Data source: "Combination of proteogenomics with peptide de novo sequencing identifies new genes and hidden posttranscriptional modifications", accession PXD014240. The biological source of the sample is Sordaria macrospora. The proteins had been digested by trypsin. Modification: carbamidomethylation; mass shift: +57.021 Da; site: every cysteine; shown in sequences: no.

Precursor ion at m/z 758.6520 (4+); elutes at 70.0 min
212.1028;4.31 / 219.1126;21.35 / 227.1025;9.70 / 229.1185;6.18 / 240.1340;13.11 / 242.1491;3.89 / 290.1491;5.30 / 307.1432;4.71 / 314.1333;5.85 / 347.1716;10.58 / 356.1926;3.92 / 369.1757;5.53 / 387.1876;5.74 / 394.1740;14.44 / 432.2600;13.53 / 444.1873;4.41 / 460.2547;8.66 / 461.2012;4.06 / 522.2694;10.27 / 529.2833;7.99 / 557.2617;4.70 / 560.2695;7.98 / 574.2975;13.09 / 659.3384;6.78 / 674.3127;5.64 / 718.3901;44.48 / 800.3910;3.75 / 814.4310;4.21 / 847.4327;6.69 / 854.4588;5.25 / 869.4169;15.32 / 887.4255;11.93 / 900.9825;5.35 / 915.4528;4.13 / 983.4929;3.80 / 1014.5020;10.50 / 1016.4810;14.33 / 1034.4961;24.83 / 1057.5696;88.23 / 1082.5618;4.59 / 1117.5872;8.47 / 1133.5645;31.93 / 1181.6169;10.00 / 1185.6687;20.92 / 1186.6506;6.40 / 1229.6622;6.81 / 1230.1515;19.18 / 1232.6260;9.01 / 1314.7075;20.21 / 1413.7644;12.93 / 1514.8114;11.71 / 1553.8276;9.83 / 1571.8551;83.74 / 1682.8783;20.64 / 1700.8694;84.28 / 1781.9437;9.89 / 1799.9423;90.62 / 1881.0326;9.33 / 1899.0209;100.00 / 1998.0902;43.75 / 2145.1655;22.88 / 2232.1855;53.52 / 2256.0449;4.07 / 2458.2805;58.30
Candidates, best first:
1) FAAGINPESFVVVEGTVEKPLEPVKSCK: 0.99
Molecular formula: C137H219N33O42S
Calculated monoisotopic mass: 3030.5736 Da
Precursor mass error: +1.7 ppm
Matched intensity: 91%
Backbone bonds with an ion: 22 of 27
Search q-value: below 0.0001
Protein match: Aspartate--tRNA ligase, cytoplasmic (SMACR_00193, A0A8S9A0Y6)
Precursor neutral mass: 3030.579 Da
Stretches of unproven order: F1-A2, P7-E8, P20-L21, P23-V24, C27-K28
Fragment matches: 1899.0209 [y17]; 1799.9423 [y16]; 1057.5696 [y9]; 1700.8694 [y15]; 1571.8551 [y14]; 2458.2805 [y22]; 2232.1855 [y20]; 718.3901 [y6]; 1998.0902 [y18]; 1133.5645 [b11]; 1034.4961 [b10]; 2145.1655 [y19]; 219.1126 [b2]; 1185.6687 [y10]; 1682.8783 [y15-H2O]; 1314.7075 [y11]; 869.4169 [b9-H2O]; 394.1740 [y3]; 1016.4810 [b10-H2O]; 432.2600 [a5]; 240.1340 [y6+++]; 574.2975 [b6]; 1413.7644 [y12]; 887.4255 [b9]; 1514.8114 [y13]; 347.1716 [b4]; 522.2694 [y4]; 1781.9437 [y16-H2O]; 1553.8276 [y14-H2O]; 227.1025 [internal-PE]; 1881.0326 [y17-H2O]; 1232.6260 [b12]; 460.2547 [b5]; 529.2833 [y9++]; 560.2695 [internal-PESFV]; 659.3384 [internal-PESFVV]; 847.4327 [y7]; 229.1185 [internal-VE]; 314.1333 [internal-PES]; 387.1876 [internal-VEGT]; 290.1491 [b3]; 307.1432 [y2]; 212.1028 [internal-NP]; 461.2012 [internal-PESF]; 356.1926 [internal-AGIN]; 242.1491 [internal-AGI]; 800.3910 [b8]